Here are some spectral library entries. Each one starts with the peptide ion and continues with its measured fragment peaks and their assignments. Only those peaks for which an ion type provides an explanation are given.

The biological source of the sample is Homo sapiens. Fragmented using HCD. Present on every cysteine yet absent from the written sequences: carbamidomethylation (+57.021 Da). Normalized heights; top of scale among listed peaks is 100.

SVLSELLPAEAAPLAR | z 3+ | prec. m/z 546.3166
[159.1132] 100 "a(2)"
[895.5009] 97 "y(9)"
[456.2940] 93 "y(4)"
[187.1083] 58 "b(2)"
[598.3685] 56 "y(6)"
[727.4124] 48 "y(7)"
[330.1665] 46 "internal-LSE"
[448.2548] 43 "y(9)^2+"
[298.1401] 36 "internal-PAE"
[527.3315] 35 "y(5)"
[169.0976] 34 "b(2)-H2O"
[798.4487] 32 "y(8)"
[228.6505] 30 "y(4)^2+"
[175.1193] 23 "y(1)"
[498.2551] 22 "b(5)-H2O"
[443.2518] 22 "internal-LSEL"
[611.3406] 21 "b(6)-H2O"
[312.1562] 17 "internal-LSE-H2O"
[102.0555] 16 "immonium E"
[246.1575] 15 "y(2)"
[217.0827] 14 "internal-SE"
[629.3511] 13 "b(6)"
[369.1754] 12 "internal-PAEA"
[183.1498] 12 "internal-LP-CO"
[282.1816] 11 "b(3)-H2O"
[300.1930] 10 "b(3)"
[201.1243] 10 "internal-LS"
[724.4276] 10 "b(7)-H2O"
[439.2648] 9 "y(4)-NH3"
[440.2153] 9 "internal-PAEAA"
[742.4330] 8 "b(7)"
[243.1334] 8 "internal-EL"
[227.1756] 7 "internal-LL"
[185.1290] 7 "internal-LA"
[157.1338] 6 "internal-LA-CO"
[359.2385] 6 "y(3)"
[516.2671] 6 "b(5)"
[211.1440] 6 "internal-LP"
[411.2245] 5 "internal-LPAE"
[201.0864] 5 "internal-AE"
[199.1804] 3 "internal-LL-CO"
ID confidence: 0.99

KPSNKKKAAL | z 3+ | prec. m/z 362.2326
[478.7976] 100 "y(9)^2+"
[132.1019] 16 "y(1)"
[356.5569] 16 "prec-NH3^3+"
[430.2714] 11 "y(8)^2+"
[469.7920] 10 "y(9)-H2O^2+"
[859.5356] 9 "y(8)"
[530.3661] 8 "y(5)"
[185.0917] 6 "internal-PS"
[203.1388] 6 "y(2)"
[477.7937] 5 "b(9)^2+ 13C"
[157.0969] 5 "b(3)^2+"
[772.5018] 5 "y(7)"
[402.2712] 5 "y(4)"
[477.2958] 5 "b(9)^2+"
[468.7843] 4 "b(9)-NH3^2+"
[427.2251] 4 "b(4)"
[658.4628] 3 "y(6)"
[555.3238] 3 "b(5)"
[386.7552] 3 "y(7)^2+"
[683.4185] 3 "b(6)"
[115.0868] 3 "internal-AA-CO"
[257.1972] 3 "internal-KK"
[410.2031] 2 "b(4)-NH3"
[143.0814] 2 "internal-AA"
[299.1348] 2 "internal-PSN"
ID confidence: 0.99